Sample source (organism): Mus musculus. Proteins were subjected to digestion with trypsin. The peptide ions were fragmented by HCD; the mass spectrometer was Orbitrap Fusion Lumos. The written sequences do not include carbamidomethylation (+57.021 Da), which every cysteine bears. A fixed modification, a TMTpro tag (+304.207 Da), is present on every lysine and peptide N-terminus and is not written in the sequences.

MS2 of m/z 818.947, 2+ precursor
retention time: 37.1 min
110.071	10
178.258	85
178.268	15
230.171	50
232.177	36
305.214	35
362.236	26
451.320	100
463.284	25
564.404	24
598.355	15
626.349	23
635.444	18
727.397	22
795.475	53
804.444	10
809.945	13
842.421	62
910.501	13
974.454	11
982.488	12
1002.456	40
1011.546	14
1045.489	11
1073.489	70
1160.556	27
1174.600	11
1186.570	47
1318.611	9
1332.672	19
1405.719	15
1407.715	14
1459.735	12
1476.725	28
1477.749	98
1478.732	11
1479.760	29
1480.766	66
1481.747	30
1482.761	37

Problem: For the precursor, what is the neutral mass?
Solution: In daltons, 1635.879, from (m/z − 1.00728) × 2.

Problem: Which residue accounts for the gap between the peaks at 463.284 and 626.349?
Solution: The spacing comes out at 163.065. That corresponds to tyrosine (Y), residue mass 163.063.

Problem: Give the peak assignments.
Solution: 451.320: y1 | 564.404: y2 | 635.444: y3 | 795.475: y4 | 910.501: y5 | 1011.546: y6 | 1174.600: y7 | 362.236: b1 | 463.284: b2 | 626.349: b3 | 727.397: b4 | 842.421: b5 | 1002.456: b6 | 1073.489: b7 | 1186.570: b8 | 598.355: a3 | 974.454: a6 | 1045.489: a7 | 809.945: parent-18^2 | 305.214: whole tag

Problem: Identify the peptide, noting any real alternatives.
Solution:
- GTYTDCAIK, near certain